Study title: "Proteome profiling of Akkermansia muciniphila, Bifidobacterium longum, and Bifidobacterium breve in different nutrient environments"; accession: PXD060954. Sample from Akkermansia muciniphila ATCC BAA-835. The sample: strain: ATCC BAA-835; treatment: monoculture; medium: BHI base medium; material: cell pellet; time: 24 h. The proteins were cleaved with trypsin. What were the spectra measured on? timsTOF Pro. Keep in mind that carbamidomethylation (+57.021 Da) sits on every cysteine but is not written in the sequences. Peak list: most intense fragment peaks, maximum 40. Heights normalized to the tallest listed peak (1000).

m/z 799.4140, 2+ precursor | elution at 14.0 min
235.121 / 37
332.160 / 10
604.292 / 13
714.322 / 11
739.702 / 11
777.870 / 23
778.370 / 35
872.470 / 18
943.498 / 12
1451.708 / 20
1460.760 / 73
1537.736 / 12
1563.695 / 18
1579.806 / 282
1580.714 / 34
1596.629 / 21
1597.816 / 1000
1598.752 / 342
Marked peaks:
precursor 1597.82
y14 1460.76
b2 235.12
b14 1451.71
y8 872.47
y9 943.50
Leading candidate: HPYASVAPISEAVEK, 90%
Modified residues: none
Mass error: -0.8 ppm
Explained intensity: 59%
Bond coverage: 5 of 14
Protein: Uncharacterized protein (Amuc_1411, B2UKW1)
Position in protein: 137-151
Species: Akkermansia muciniphila
Observed mass: 1596.813 Da
Order not shown by the fragments: Y3-V6, P8-E14